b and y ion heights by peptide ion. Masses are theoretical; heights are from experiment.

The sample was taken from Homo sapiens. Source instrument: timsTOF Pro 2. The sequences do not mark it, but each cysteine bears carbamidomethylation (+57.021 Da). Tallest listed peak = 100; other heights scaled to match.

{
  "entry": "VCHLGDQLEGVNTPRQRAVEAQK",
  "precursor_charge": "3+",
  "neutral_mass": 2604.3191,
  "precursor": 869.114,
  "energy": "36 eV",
  "masses": [346.208,397.165,510.249,567.271,1048.546,1052.483],
  "heights": [53,51,100,26,65,31],
  "ann": ["y3","b3","b4","b5","y19++","b9"]
}

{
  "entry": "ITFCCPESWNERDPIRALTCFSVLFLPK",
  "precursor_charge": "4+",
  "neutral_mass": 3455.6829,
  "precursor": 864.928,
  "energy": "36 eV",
  "masses": [215.139,244.166,357.250,522.238,617.402,716.471,848.348,881.508,908.364,1081.593,1123.528,1138.615,1174.052],
  "heights": [99,91,66,79,100,57,52,79,92,81,70,34,80],
  "ann": ["b2","y2","y3","b4","y5","y6","b13++","y15++","b7","y18++","b18++","y19++","b19++"]
}

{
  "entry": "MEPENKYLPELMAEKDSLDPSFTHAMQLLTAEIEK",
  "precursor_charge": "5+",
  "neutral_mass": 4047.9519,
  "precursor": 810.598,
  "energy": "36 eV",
  "masses": [261.090,345.687,389.239,446.697,503.239,518.282,589.319,616.287,672.829,690.367,692.369,803.451,816.427,892.387,902.436,908.469,916.535,965.983,1003.466,1005.471,1044.594,1060.008,1102.524,1117.521,1123.554,1231.566,1246.671],
  "heights": [86,94,84,88,56,63,37,7,80,67,37,49,45,78,41,71,100,80,29,37,51,66,82,61,46,48,49],
  "ann": ["b2","y6++","y3","b7++","b8++","y4","y5","b10++","b11++","y6","y12++","y7","y14++","b7","b15++","y16++","y8","y17++","b17++","b8","y9","b18++","b9","b19++","y20++","b10","y11"]
}

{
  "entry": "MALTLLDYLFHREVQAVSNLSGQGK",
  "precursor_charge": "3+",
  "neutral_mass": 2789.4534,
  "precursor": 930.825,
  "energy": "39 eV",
  "masses": [316.169,417.217,530.301,643.385,736.894,758.412,790.405,802.419,878.958,889.474,921.475,1017.032,1034.559,1044.551,1074.545,1088.569,1131.087,1158.115,1238.153,1294.695],
  "heights": [4,38,44,50,45,29,55,57,34,36,38,50,21,59,23,28,61,25,100,37],
  "ann": ["b3","b4","b5","b6","y14++","b7","y8","b13++","y16++","y9","b8","y18++","b9","b18++","y19++","y11","y20++","b20++","y22++","y23++"]
}

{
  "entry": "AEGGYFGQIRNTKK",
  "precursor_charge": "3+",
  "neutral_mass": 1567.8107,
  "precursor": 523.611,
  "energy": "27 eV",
  "masses": [315.130,472.785,490.298,540.267,546.320,627.851,646.399,656.362,684.873,749.394,887.542,944.564,1091.632],
  "heights": [14,26,17,13,61,24,13,26,100,21,12,21,10],
  "ann": ["b4","y8++","y4","b10++","y9++","y10++","y5","y11++","y12++","y13++","y7","y8","y9"]
}

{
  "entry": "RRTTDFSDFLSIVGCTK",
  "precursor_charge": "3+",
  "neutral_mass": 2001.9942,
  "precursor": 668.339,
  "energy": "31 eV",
  "masses": [248.160,258.156,315.670,389.204,408.191,432.720,439.244,465.213,490.233,512.778,515.305,563.767,564.281,620.309,630.332,663.826,677.365,720.367,764.397,769.902,777.400,798.412,864.432,877.481,878.428,928.952,979.459,1024.550,1126.528,1139.577,1226.609,1239.612,1373.677,1439.728],
  "heights": [33,4,26,18,14,43,25,29,100,26,18,20,16,80,23,18,30,16,54,35,10,14,20,26,30,23,5,11,6,18,15,11,13,5],
  "ann": ["y2","b4++","b5++","b6++","y3","b7++","y8++","y4","b8++","y9++","b4","b9++","y5","b10++","b5","b11++","y6","b12++","y7","b13++","b6","b14++","b7","y8","b15++","b16++","b8","y9","b9","y10","y11","b10","y12","b12"]
}

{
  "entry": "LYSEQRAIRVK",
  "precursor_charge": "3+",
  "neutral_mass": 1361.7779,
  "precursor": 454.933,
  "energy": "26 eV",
  "masses": [402.282,435.785,481.259,543.823,586.404,621.288,625.354],
  "heights": [24,29,4,100,13,18,56],
  "ann": ["y3","y7++","b8++","y9++","y5","b5","y10++"]
}

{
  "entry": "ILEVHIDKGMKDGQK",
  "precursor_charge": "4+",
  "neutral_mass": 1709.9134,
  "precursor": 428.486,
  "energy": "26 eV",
  "masses": [332.193,353.681,446.239,447.220,503.753,560.295,575.315,592.345,628.824,678.359,742.880,763.377,799.422,891.472,1006.499,1119.583],
  "heights": [54,58,79,35,52,86,35,30,100,52,36,17,24,43,38,9],
  "ann": ["y3","y6++","y8++","y4","y9++","y10++","y5","b5","y11++","y12++","y13++","y7","y14++","y8","y9","y10"]
}